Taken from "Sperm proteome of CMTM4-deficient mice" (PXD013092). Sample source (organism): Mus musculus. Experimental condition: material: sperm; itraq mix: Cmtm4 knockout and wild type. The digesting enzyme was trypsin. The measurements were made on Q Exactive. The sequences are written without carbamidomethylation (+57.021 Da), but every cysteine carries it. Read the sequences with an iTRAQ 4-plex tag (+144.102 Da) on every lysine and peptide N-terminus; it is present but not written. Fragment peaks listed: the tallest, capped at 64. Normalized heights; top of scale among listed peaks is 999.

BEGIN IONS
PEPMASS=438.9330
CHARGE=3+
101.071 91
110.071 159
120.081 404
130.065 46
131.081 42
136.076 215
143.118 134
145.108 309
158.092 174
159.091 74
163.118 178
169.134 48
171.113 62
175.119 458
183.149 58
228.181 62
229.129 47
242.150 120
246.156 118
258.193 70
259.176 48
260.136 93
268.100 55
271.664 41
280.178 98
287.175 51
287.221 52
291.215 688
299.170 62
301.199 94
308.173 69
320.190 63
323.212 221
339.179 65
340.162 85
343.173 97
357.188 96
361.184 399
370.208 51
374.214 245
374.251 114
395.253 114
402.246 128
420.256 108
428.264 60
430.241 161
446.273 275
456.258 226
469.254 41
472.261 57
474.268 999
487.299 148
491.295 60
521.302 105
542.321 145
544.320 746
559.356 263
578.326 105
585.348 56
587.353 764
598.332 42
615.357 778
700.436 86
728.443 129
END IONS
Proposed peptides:
1. N[+0.9840]TLLIAGLQAR (confidence 99%)
Modifications: deamidation on N1
Formula: C55[13C]3H103N16[15N]O17
Share of listed intensity explained: 62%
Bonds covered: 10 of 10
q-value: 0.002
Source protein: Dolichyl-diphosphooligosaccharide--protein glycosyltransferase 48 kDa subunit (Ddost, O54734)
Protein positions: 225-235
Fragment ions: 101.071 is immonium Q, 143.118 is GL-CO internal, 145.108 is tag ion, 158.092 is y1-NH3, 171.113 is GL internal, 175.119 is y1, 229.129 is y2-NH3, 242.150 is LQ internal, 246.156 is y2, 260.136 is b1, 299.170 is GLQ internal, 343.173 is b2-H2O, 357.188 is y3-NH3, 361.184 is b2, 370.208 is AGLQ internal, 374.214 is y3, 446.273 is a3, 456.258 is b3-H2O, 474.268 is b3, 487.299 is y4, 544.320 is y5, 559.356 is a4, 587.353 is b4, 598.332 is y6-NH3, 615.357 is y6, 700.436 is b5, 728.443 is y7